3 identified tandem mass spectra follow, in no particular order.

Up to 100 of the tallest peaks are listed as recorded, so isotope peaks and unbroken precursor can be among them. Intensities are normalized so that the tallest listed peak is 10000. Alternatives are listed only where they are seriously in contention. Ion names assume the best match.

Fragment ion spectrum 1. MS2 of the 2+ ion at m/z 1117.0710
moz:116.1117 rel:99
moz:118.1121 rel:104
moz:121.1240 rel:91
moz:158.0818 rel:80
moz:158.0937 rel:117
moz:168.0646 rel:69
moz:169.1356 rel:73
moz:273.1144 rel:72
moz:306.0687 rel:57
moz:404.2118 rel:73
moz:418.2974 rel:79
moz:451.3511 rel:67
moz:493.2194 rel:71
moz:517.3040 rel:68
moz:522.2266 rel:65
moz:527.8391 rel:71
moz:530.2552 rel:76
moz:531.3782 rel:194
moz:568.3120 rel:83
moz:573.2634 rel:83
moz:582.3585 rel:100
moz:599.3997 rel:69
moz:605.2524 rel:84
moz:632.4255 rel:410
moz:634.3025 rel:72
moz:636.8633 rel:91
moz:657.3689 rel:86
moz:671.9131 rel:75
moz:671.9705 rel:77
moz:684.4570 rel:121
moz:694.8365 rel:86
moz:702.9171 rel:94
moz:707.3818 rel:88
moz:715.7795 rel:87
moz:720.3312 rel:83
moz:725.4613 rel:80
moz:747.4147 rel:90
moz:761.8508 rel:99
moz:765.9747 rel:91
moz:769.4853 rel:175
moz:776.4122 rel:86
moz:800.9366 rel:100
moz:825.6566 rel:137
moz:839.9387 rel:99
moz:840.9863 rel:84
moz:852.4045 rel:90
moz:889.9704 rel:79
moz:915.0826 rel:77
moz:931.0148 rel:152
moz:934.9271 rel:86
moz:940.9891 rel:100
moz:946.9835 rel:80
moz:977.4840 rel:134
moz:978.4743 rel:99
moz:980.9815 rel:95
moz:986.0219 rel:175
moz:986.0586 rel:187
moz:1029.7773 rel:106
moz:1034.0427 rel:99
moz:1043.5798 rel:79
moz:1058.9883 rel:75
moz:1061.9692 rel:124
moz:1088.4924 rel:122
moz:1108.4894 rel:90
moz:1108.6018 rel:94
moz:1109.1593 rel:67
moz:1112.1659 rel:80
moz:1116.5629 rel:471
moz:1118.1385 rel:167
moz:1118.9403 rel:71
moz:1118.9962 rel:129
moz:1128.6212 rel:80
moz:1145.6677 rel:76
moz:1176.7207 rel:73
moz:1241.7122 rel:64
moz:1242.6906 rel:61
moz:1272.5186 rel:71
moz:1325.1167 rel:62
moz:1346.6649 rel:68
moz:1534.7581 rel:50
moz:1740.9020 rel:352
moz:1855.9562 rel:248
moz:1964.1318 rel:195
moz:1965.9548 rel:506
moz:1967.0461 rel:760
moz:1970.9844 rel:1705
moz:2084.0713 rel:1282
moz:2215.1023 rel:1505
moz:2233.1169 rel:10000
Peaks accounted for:
418.2974 → b1 +[+304.2054]-I
531.3782 → b2 +I
632.4255 → b3 +T
769.4853 → b4 +H
1855.9562 → b14
1970.9844 → b15 +D
2084.0713 → b16 +I
977.4840 → b15-NH3²⁺
2233.1169 → precursor
116.1117 → tag reporter
118.1121 → tag reporter
First choice: [+304.2054]-IITHPNFNGNTLDNDIM
Confidence: strong, 85%
Alternatives: none

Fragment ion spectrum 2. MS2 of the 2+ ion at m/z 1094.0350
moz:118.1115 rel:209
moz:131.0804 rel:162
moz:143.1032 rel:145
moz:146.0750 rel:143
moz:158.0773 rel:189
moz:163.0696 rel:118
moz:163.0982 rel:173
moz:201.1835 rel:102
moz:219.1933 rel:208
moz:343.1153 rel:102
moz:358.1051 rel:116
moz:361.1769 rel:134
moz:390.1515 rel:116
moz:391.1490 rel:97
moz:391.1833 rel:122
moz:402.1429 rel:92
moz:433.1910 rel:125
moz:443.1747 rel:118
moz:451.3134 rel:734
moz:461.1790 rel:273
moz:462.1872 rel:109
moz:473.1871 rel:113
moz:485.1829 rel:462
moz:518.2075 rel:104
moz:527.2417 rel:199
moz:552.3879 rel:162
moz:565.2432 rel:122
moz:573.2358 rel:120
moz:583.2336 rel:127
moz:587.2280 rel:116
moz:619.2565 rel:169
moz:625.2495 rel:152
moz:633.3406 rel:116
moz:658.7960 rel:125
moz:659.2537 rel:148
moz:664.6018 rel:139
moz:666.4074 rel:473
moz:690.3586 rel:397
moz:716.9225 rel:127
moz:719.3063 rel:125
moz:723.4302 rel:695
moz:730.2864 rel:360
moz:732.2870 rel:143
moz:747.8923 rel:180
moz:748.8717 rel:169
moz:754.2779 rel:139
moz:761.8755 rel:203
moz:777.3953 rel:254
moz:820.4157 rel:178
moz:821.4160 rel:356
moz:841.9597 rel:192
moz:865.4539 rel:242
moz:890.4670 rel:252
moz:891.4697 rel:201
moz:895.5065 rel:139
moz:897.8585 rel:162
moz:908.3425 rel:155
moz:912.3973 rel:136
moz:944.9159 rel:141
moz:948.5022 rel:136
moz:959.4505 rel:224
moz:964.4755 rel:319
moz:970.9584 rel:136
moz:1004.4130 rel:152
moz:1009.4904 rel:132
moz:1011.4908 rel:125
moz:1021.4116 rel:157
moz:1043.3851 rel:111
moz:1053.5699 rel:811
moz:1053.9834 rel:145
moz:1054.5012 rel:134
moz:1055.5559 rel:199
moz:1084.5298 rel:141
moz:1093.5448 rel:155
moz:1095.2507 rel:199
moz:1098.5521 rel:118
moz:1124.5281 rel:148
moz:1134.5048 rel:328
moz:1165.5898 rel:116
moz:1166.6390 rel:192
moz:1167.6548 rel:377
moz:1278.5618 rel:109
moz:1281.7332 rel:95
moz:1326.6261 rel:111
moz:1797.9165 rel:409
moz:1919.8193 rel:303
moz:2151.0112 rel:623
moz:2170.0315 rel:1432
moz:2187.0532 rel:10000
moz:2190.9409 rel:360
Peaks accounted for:
451.3134 → y1 +K[+304.2054]
666.4074 → y3 +NT
723.4302 → y4 +G
1053.5699 → y7 +SGW
1166.6390 → y8 +I
1797.9165 → y14
390.1515 → b4
461.1790 → b5 +A
518.2075 → b6 +G
619.2565 → b7 +T
908.3425 → b9 +EC[+57.0215]
1021.4116 → b10 +L
1134.5048 → b11 +I
1278.5618 → b13 +SG
948.5022 → y6-H2O
890.4670 → y14-H2O²⁺
443.1747 → b5-H2O
730.2864 → b8-H2O
433.1910 → a5
2187.0532 → precursor
118.1115 → tag reporter
First choice: SC[+57.0215]AAAGTEC[+57.0215]LISGWGNTK[+304.2054]
Confidence: very strong, 99%
Alternatives: none

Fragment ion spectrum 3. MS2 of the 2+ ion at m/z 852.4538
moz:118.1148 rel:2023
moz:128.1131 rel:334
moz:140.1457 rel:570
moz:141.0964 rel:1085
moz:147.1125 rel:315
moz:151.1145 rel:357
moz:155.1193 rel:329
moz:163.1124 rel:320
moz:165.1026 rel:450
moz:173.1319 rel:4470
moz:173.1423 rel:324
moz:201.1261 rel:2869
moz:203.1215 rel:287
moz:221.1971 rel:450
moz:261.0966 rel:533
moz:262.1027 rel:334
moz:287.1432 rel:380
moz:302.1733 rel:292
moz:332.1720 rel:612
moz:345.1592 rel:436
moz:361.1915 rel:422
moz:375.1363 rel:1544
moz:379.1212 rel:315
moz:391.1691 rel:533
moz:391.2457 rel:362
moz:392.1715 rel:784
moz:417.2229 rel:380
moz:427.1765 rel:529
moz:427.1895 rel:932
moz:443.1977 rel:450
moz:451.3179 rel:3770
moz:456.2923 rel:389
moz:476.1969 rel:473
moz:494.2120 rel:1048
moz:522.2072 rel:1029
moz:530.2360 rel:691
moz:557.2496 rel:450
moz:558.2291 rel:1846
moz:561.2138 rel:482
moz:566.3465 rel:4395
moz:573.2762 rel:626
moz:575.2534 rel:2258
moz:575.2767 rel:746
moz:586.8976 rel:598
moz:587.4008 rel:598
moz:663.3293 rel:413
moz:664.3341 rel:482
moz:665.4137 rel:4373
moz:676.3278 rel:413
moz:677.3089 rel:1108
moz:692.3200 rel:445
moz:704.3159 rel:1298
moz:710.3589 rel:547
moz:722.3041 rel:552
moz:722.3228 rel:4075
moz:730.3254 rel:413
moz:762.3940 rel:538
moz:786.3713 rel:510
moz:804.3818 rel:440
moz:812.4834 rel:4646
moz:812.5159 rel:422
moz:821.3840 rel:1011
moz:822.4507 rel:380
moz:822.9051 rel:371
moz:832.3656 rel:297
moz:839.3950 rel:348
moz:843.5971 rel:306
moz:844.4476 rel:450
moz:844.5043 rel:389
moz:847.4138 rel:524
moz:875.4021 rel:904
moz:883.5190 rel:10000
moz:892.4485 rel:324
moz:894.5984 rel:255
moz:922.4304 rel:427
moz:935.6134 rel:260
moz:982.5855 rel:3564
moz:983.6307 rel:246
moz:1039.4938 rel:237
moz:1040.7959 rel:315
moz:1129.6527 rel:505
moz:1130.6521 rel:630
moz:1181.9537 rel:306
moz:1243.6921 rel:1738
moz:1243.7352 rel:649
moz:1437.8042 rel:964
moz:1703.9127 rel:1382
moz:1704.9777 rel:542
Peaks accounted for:
451.3179 → y1 +K[+304.2054]
566.3465 → y2 +D
665.4137 → y3 +V
812.4834 → y4 +F
883.5190 → y5 +A
982.5855 → y6 +V
1129.6527 → y7 +F
1243.6921 → y8 +N
201.1261 → b2 +TV
575.2534 → b5 +MEN
722.3228 → b6 +F
821.3840 → b7 +V
1039.4938 → b9 +AF
443.1977 → b4-H2O
558.2291 → b5-NH3
704.3159 → b6-H2O
875.4021 → b8-NH3
173.1319 → a2
375.1363 → int. MEN
118.1148 → tag reporter
1130.6521 → y7+i
First choice: TVMENFVAFVDK[+304.2054]
Confidence: very strong, 99%
Alternatives: none

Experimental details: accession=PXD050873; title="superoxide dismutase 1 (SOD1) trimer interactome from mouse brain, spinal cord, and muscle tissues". Organism(s): Mus musculus. The enzyme used for digestion was trypsin. Measurements were performed with 5800 TOF/TOF as the instrument.